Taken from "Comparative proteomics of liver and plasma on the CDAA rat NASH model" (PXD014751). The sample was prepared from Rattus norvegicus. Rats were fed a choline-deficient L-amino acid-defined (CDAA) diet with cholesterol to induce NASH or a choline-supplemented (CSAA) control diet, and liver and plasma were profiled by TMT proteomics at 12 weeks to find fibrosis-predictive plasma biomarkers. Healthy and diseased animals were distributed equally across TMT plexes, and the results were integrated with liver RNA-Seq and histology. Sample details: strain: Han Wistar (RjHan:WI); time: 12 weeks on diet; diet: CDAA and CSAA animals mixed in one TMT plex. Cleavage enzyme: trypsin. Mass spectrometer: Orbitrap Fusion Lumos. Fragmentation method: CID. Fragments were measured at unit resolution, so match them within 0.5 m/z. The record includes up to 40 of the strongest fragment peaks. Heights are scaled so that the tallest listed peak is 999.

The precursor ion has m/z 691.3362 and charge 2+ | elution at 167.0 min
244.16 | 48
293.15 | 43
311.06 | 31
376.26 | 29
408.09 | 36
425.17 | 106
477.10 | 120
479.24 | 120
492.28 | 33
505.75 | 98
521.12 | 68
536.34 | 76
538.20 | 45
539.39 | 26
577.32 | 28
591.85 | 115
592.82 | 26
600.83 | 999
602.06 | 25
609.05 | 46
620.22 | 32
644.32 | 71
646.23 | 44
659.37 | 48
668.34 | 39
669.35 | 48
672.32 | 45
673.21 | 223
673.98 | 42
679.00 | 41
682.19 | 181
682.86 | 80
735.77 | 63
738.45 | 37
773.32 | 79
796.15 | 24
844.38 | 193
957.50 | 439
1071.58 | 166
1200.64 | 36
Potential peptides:
#1 [TMT6plex]-DLGEEALNEY | 99%
PTMs: a TMT 6/10/11-plex tag on the N-terminus
Calculated mass: 1380.6612 Da
Bonds covered: 6 of 9
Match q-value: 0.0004
Protein: 10-formyltetrahydrofolate dehydrogenase (Aldh1l2, A0A8I5ZRH3)
Position in protein: 904-913
Taxon: Rattus norvegicus
Neutral mass: 1380.658 Da
Peptide ends: one end was not made by the enzyme
Stretches of unproven order: D1-E4
Assignments:
m/z 293.15: y2-H2O
m/z 311.06: y2
m/z 408.09: y3-NH3
m/z 425.17: y3
m/z 521.12: y4-NH3
m/z 538.20: y4
m/z 644.32: b4
m/z 682.19: precursor-H2O++
m/z 773.32: b5
m/z 844.38: b6
m/z 957.50: b7
m/z 1071.58: b8
m/z 1200.64: b9